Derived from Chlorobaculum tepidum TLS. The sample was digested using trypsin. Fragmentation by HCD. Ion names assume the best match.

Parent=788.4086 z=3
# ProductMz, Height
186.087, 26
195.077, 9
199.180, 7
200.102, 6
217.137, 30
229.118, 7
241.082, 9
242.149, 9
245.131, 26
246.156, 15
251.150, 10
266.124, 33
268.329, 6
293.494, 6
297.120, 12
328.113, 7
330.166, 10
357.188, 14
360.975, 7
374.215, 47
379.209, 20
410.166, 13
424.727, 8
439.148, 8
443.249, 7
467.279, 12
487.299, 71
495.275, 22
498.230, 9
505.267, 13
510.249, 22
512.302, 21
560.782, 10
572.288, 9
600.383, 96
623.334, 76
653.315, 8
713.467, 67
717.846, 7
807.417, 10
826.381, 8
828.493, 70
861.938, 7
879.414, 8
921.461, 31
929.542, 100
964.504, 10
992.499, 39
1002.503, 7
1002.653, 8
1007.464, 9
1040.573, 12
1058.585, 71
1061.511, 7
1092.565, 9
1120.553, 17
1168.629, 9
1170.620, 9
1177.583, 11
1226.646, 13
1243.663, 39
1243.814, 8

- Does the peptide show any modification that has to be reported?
  The answer is no.

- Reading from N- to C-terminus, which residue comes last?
  R, that is, arginine.

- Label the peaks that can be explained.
  246.156 = y2, 374.215 = y3, 487.299 = y4, 600.383 = y5, 713.467 = y6, 828.493 = y7, 929.542 = y8, 1058.585 = y9, 1243.663 = y11, 245.131 = b2, 495.275 = b4, 623.334 = b5, 807.417 = b7, 921.461 = b9, 992.499 = b10, 1120.553 = b11, 560.782 = b11 2+, 1177.583 = b12, 717.846 = b14 2+, 357.188 = y3-NH3, 1040.573 = y9-H2O, 1168.629 = y10-H2O, 1226.646 = y11-NH3, 861.938 = y17-H2O 2+, 217.137 = a2, 467.279 = a4, 964.504 = a10, 1092.565 = a11, 186.087 = internal-QG, 200.102 = internal-AQ, 229.118 = internal-DI, 242.149 = internal-IQ, 251.150 = internal-IH, 266.124 = internal-HQ, 330.166 = internal-TDI, 379.209 = internal-IHQ, 443.249 = internal-TDIL, 498.230 = internal-PSGGAQ, 510.249 = internal-MIHQ

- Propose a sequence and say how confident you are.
  IMIHQPSGGAQGQETDILIQAR
Est. probability: 0.99

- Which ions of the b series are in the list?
  b2, b4, b5, b7, b9, b10, b11, b12 and b14.